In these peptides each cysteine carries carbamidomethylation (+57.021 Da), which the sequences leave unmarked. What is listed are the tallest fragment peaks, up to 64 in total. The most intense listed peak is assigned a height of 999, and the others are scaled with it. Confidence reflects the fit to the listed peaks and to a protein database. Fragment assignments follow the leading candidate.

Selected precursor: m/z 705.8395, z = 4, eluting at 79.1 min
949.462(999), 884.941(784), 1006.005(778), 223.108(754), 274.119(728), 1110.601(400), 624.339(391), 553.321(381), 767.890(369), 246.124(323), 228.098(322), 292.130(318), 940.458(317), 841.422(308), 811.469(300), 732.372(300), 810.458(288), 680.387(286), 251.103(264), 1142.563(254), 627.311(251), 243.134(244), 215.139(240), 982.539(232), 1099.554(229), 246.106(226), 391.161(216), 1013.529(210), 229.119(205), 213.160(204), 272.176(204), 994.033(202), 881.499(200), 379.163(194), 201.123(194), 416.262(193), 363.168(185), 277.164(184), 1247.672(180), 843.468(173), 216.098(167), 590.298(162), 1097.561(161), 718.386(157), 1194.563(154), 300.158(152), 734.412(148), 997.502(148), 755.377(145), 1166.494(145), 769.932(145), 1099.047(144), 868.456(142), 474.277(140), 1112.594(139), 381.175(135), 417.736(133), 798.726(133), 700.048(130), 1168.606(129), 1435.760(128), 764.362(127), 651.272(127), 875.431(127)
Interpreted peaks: int(TV) at 201.12 | int(LE-CO) at 215.14 | int(QS) at 216.10 | int(SY-CO) at 223.11 | b3-H2O at 228.10 | int(LE) at 243.13 | b3 at 246.11 | int(SW-CO) at 246.12 | int(SY) at 251.10 | int(SW) at 274.12 | y4^2+ at 277.16 | int(YQ) at 292.13 | int(SYQ) at 379.16 | b4-H2O at 391.16 | y3 at 416.26 | y4 at 553.32 | y17^3+ at 590.30 | y12^2+ at 624.34 | y14^2+ at 732.37 | y15^2+ at 767.89 | y7 at 810.46 | y7 13C at 811.47 | y16^2+ at 841.42 | y8 at 881.50 | y17^2+ at 884.94 | y18-H2O^2+ at 940.46 | y18^2+ at 949.46 | y9 at 982.54 | y19^2+ at 1006.01 | y20^2+ at 1099.05 | y20^2+ 13C at 1099.55 | y11 at 1110.60 | y21^2+ at 1142.56 | y12 at 1247.67
Proposed peptide: SASYQSWLESFASEHGATAGTVHLQR (high)
Modified residues: none; Calculated monoisotopic mass: 2819.3263 Da; Precursor mass error: +0.9 ppm; Intensity explained: 70%; Bonds covered: 16 of 25; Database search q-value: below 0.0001; Protein: GAF domain-containing protein (MXAN_3134, Q1D7N6); Observed mass: 2819.329 Da; Stretches of unproven order: S1-S3, Y4-Q5, S13-E14, G16-A17, G20-V22, L24-R26

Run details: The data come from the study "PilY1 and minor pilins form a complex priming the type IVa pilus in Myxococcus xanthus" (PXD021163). The sample analysed here came from Myxococcus xanthus DK 1622. Sample details: strain: DK1622 derivative. Digested with trypsin. MS/MS acquired on Q Exactive.